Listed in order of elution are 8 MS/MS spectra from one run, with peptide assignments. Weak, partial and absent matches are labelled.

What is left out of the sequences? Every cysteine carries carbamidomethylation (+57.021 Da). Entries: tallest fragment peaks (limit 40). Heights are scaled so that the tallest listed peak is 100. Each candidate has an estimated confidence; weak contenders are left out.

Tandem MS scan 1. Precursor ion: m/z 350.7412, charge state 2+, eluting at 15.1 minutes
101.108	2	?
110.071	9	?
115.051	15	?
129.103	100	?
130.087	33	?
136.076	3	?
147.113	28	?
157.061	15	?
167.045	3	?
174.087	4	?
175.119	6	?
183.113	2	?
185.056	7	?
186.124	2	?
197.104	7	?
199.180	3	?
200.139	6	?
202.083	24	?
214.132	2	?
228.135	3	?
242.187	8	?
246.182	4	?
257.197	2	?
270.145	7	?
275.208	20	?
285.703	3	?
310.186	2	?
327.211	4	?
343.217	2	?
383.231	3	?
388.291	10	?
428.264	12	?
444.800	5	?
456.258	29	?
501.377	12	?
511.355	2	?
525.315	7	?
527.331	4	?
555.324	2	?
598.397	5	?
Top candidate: unidentified

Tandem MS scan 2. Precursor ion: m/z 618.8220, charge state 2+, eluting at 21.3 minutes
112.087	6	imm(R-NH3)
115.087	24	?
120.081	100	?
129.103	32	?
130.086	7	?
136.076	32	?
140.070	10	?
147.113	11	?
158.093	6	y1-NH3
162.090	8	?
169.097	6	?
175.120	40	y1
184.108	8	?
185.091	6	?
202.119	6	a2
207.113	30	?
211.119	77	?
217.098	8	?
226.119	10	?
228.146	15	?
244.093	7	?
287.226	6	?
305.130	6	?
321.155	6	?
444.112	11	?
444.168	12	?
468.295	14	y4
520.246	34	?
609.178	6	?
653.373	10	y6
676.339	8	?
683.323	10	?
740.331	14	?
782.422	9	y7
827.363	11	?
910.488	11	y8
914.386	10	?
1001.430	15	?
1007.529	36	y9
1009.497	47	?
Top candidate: QTPQEGQPPVR (prob. 0.95)
Mods: none; Error: +2.9 ppm; Cleavages seen: 6 of 10; Order taken from the database: Q1-T2, G6-Q7, P8-V10
Another precursor seems to contribute: FSSSSGYGGGSSR/2 at m/z 618.27, with y6 = 520.246, y8 = 740.331, y9 = 827.363, y11 = 1001.430

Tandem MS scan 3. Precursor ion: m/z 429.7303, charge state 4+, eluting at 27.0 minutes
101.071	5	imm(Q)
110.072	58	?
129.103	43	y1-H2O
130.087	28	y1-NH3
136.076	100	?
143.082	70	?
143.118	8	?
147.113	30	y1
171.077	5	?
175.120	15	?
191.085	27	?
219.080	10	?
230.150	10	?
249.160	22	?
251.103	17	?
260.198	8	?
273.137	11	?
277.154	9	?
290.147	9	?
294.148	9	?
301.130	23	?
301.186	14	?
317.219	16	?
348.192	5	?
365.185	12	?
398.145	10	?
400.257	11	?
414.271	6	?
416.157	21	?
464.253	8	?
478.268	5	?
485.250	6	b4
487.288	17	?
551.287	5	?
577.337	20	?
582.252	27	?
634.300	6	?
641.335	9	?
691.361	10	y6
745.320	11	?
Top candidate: AREQAQEIVSEAEKK (prob. 0.60)

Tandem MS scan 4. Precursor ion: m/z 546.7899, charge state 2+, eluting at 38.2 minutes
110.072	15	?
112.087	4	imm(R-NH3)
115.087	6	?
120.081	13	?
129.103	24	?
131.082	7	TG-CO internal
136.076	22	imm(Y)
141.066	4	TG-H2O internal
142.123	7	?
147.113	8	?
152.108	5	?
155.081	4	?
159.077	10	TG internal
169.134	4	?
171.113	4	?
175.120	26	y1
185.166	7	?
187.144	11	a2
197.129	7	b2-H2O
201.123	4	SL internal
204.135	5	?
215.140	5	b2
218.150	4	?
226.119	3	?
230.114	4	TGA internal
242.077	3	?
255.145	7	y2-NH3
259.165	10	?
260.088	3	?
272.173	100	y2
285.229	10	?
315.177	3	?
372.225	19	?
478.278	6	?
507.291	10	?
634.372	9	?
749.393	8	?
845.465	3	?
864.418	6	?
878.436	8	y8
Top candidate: LTGAYSLDPR (prob. 0.45)

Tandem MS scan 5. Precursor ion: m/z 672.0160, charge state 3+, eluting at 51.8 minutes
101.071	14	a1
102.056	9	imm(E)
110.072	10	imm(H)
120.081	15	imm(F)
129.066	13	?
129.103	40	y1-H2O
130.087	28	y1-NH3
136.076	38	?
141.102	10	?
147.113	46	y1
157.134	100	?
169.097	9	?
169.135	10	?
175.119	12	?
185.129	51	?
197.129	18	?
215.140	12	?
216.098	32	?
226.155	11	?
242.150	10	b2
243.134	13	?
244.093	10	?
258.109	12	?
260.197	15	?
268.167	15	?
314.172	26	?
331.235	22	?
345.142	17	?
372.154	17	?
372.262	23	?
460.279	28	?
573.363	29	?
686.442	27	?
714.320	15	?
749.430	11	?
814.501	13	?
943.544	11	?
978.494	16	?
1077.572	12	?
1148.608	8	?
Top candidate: QLENFHVELDLRRCGK (prob. 0.50)
Another precursor seems to contribute: VPAVNDFSLQVR/2 at m/z 672.87, with y1 = 175.119, b2 = 197.129, b3 = 268.167, y6 = 749.430, y8 = 978.494, y9 = 1077.572, y10 = 1148.608

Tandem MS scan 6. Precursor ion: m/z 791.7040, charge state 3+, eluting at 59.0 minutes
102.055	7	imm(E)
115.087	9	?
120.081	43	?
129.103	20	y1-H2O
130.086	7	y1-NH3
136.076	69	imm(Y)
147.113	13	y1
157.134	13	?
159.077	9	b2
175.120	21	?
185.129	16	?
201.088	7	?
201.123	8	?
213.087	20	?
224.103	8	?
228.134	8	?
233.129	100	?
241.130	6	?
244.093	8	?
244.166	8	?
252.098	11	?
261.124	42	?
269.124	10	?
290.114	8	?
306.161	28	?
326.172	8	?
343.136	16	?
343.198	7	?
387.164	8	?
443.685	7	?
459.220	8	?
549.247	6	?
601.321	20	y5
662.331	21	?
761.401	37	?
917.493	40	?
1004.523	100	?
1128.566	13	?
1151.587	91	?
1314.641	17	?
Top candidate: TGAAYSLCSEQDVYNLPDIEK (prob. 0.60)
Another precursor seems to contribute: GNPYFSGVVLNEMR/2 at m/z 791.89, with y1 = 175.120, b3 = 269.124, y2 = 306.161, y4 = 549.247, y5 = 662.331, y6 = 761.401, y8 = 917.493, y9 = 1004.523, y10 = 1151.587

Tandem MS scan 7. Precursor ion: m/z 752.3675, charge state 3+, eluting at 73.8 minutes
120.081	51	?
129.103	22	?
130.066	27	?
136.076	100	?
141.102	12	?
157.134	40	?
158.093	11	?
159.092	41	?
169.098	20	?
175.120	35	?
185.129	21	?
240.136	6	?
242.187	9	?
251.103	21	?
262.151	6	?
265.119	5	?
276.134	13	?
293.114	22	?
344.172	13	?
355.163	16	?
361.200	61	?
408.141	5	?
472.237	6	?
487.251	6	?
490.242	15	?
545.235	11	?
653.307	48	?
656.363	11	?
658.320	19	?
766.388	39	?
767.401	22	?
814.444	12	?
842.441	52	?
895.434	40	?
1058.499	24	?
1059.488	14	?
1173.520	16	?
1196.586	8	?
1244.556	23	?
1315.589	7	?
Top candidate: unassigned
A peptide near this m/z would explain some peaks: AILKDDWPAADYEIYEWR/3 at m/z 752.03, with y1 = 175.120, b2 = 185.129, y2 = 361.200, y3 = 490.242, y4 = 653.307, b6 = 656.363, y5 = 766.388, b7 = 842.441, y6 = 895.434, y7 = 1058.499, y8 = 1173.520, y9 = 1244.556, y10 = 1315.589

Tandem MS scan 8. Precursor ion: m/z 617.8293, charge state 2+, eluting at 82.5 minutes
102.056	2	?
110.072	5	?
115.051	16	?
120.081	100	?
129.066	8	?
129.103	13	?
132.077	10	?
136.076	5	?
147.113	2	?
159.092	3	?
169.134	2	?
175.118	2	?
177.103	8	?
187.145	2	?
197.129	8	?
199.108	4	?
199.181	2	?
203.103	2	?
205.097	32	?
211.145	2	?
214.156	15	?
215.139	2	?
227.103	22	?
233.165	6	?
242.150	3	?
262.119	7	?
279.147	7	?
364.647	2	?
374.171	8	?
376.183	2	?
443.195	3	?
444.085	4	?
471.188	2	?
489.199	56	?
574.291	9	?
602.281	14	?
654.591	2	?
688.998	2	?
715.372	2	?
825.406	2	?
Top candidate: none found

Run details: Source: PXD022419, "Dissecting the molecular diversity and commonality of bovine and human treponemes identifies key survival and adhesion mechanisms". Sample details: material: cell pellet. Proteins were subjected to digestion with trypsin. Instrument of acquisition: Q Exactive.